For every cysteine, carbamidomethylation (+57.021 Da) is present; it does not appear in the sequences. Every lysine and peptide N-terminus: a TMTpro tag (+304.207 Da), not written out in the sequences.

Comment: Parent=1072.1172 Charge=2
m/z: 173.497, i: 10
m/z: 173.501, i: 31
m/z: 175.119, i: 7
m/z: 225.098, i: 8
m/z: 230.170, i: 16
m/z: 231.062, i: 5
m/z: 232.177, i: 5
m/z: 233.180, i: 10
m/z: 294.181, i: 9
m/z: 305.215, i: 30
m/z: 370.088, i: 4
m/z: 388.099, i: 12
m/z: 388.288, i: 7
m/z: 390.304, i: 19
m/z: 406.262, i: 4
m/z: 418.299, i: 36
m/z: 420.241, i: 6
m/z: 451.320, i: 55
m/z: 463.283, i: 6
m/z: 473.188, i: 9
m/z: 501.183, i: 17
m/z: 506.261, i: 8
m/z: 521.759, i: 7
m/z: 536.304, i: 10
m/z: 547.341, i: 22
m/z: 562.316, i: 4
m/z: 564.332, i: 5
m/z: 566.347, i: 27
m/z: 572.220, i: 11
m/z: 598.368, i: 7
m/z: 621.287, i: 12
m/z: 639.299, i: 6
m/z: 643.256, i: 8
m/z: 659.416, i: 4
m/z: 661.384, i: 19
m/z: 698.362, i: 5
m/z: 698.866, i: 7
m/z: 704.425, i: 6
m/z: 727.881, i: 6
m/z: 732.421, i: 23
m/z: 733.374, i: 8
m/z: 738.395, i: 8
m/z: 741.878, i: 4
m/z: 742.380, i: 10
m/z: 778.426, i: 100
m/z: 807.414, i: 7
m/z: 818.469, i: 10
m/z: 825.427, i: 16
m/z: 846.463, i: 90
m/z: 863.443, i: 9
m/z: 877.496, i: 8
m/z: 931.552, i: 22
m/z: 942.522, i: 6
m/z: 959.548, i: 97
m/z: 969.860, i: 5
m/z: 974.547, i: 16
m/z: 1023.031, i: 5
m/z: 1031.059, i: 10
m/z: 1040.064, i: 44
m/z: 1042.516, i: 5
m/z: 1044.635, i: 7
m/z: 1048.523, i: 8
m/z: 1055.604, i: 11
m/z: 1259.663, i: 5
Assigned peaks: 231.062 -> internal DD | 294.181 -> internal PPV | 305.215 -> cleaved tag | 390.304 -> a1 | 418.299 -> b1 | 451.320 -> y1 | 506.261 -> internal PPVPD | 536.304 -> y7++ | 547.341 -> b2 | 566.347 -> y2 | 621.287 -> internal PPVPDD | 661.384 -> b3 | 704.425 -> a4 | 732.421 -> b4 | 778.426 -> y4 | 818.469 -> a5 | 846.463 -> b5 | 877.496 -> y5 | 931.552 -> a6 | 942.522 -> b6-NH3 | 959.548 -> b6 | 974.547 -> y6 | 1055.604 -> b7-NH3
Peptide: IENANLIPPVPDDK - 99%
Modifications: only the fixed ones
Molecular formula: C84[13C]14H161N19[15N]4O29
Calculated mass: 2142.2182 Da
Backbone bonds with an ion: 12 of 13
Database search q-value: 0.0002
Protein match: Thrombospondin-1 (Thbs1, A0A0G2JV24)
Protein's organism: Rattus norvegicus
Observed mass: 2142.220 Da
Residues the ladder does not order: P11-D12

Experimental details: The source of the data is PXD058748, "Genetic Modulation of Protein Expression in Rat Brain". The sample material stems from Rattus norvegicus. Sample conditions: material: whole brain. Digestion enzyme: trypsin. Mass spectrometer: Orbitrap Fusion. Fragmentation method: HCD.